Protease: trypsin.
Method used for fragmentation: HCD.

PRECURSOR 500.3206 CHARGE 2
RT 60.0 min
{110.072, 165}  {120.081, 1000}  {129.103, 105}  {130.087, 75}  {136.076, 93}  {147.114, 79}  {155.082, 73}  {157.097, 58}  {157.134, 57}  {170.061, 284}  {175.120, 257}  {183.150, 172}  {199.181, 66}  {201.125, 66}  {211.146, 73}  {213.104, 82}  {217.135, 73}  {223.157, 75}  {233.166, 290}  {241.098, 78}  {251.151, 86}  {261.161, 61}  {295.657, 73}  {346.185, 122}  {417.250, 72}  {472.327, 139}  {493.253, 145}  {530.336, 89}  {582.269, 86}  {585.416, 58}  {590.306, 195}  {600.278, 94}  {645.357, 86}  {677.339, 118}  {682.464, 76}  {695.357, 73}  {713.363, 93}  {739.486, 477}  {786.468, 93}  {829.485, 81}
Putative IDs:
1. FLGPIAILR [confident, 99%]
Mods: none
Chemical formula: C49H82N12O10
Calculated monoisotopic mass: 998.6277 Da
Precursor mass error: -1.0 ppm
Bond coverage: 5 of 8
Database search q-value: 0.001
Labelled peaks: y1 at 175.12, y4 at 472.33, y5 at 585.42, y6 at 682.46, y7 at 739.49, b2 at 261.16, a2 at 233.17, GP internal at 155.08, PI-CO internal at 183.15, PI internal at 211.15, F immonium at 120.08